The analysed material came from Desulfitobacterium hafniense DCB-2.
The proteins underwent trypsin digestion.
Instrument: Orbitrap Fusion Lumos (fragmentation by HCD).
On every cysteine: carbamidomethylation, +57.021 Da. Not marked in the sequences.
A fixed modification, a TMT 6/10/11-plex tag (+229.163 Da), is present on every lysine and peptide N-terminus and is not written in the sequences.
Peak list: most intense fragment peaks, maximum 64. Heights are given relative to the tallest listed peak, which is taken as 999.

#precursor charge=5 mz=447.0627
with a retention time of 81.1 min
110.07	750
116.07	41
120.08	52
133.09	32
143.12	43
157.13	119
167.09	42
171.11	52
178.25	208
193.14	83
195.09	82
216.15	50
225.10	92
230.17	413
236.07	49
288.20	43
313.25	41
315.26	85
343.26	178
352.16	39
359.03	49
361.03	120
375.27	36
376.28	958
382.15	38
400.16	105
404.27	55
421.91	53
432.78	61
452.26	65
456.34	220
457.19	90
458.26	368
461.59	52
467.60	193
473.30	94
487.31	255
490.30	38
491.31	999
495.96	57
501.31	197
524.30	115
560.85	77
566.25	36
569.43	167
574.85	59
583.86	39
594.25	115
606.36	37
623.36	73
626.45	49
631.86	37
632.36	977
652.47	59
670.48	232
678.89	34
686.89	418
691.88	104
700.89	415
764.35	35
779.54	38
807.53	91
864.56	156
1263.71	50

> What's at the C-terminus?
K (lysine).

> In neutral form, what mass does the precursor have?
It is 2230.277 Da, since (m/z − 1.00728) × 5 gives that value.

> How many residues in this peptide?
16 amino acid residues.

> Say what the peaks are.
{"376.28": "y1", "491.31": "y2", "343.26": "b1", "456.34": "b2", "569.43": "b3", "670.48": "b4", "807.53": "b5", "404.27": "b5^2", "864.56": "b6", "432.78": "b6^2", "501.31": "b7^2", "574.85": "b8^2", "1263.71": "b9", "632.36": "b9^2", "421.91": "b9^3", "700.89": "b10^2", "467.60": "b10^3", "524.30": "b12^3", "473.30": "y2-18", "652.47": "b4-18", "623.36": "b9-18^2", "691.88": "b10-18^2", "315.26": "a1", "779.54": "a5", "143.12": "IG-28 internal", "167.09": "HG-28 internal", "171.11": "IG internal", "195.09": "HG internal", "400.16": "HFD internal", "457.19": "GHFD internal", "110.07": "H immonium", "120.08": "F immonium", "230.17": "whole tag"}

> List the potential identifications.
ILLTHGHFDHIGAVDK
ID confidence: confident, 99%

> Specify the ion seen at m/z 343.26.
m/z 343.26 = b1; the first residue (I), charge 1+.

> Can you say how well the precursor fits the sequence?
Error +6.4 ppm vs. calculated m/z 447.0598.

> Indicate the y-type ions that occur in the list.
y1 and y2.